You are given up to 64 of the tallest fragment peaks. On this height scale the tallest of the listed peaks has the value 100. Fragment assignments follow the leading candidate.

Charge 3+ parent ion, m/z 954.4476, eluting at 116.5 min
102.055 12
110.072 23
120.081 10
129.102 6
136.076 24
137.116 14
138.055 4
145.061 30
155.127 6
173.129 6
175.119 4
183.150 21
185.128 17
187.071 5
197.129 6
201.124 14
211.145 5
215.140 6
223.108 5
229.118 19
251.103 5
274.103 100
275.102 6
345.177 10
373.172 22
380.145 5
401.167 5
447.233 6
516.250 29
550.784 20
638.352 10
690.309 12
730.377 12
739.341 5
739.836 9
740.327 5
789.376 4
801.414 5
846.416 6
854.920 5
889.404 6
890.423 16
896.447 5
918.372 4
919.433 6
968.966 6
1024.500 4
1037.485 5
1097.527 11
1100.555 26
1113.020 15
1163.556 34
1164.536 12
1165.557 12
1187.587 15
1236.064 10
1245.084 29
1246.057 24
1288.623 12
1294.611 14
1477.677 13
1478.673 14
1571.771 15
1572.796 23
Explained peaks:
y5 690.309
y6 789.376
y7 890.423
y9 1100.555
y9^2 550.784
y10 1187.587
y11 1288.623
y14 1571.771
y15^2 854.920
y16^2 919.433
y17^2 968.966
y19^2 1113.020
y20^2 1163.556
y21^2 1245.084
y22^2 1294.611
b2 145.061
b3 274.103
b4 373.172
y15-NH3^2 846.416
y18-NH3^2 1024.500
y21-H2O^2 1236.064
imm. H 110.072
imm. Y 136.076
Interpretation: SGEVYTC[Carbamidomethyl]QVEHPSVTSPLTVEWRAQ[Deamidated]
Estimated confidence: strong
Modified residues: carbamidomethylation on C7 and deamidation on Q25
Formula: C124H189N33O43S
Calculated mass: 2860.3338 Da
Mass error: -4.5 ppm
Matched intensity: 53%
Order not fixed by the main ion series: S1-G2, C7-Q8, P12-V14, P17-L18, E21-Q25

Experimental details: The sample comes from Homo sapiens. Peptide fragmentation: HCD.